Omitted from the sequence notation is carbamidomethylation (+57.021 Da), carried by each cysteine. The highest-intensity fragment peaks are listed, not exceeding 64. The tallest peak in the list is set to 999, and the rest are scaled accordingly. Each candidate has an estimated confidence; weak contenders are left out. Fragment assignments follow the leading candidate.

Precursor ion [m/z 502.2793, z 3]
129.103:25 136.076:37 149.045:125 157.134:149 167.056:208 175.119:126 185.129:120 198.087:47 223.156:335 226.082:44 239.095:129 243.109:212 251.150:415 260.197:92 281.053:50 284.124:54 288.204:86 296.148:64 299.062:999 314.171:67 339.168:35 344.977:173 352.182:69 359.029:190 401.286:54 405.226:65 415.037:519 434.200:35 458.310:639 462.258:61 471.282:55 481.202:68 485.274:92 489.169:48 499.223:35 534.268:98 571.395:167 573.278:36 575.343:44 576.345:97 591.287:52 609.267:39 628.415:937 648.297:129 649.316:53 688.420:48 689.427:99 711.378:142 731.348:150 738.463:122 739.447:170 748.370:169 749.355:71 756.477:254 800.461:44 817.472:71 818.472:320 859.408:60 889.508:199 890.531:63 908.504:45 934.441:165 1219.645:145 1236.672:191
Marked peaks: {"175.119": "y1", "288.204": "y2", "401.286": "y3", "458.310": "y4", "571.395": "y5", "628.415": "y6", "756.477": "y7", "251.150": "b2", "405.226": "b4", "534.268": "b5", "591.287": "b6", "296.148": "b6(2+)", "749.355": "b8", "934.441": "b10", "739.447": "y7-NH3", "1236.672": "y13-H2O", "573.278": "b6-H2O", "731.348": "b8-H2O", "859.408": "b9-H2O", "223.156": "a2", "284.124": "int(PGE)"}
Likeliest peptide: HIPGEGGTQGLGLLR (99%)
Modified residues: none
Monoisotopic mass: 1503.8158 Da
Precursor error: +0.2 ppm
Cleavages seen: 11 of 14
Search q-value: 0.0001
Measured neutral mass: 1503.816 Da
Order not shown by the fragments: H1-I2, P3-G4, G7-T8

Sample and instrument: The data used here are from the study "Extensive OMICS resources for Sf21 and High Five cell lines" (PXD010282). Species in the dataset: Spodoptera frugiperda and Trichoplusia ni. Sample conditions: strain: High Five; material: cells; extract: tryptic peptides, high pH reversed-phase prefractionated; method: MaxQuant Andromeda peak list, HCD FTMS. The proteins had been digested by trypsin. Peaks come from MaxQuant's processed lists, in which most multiply charged fragments are given as 1+.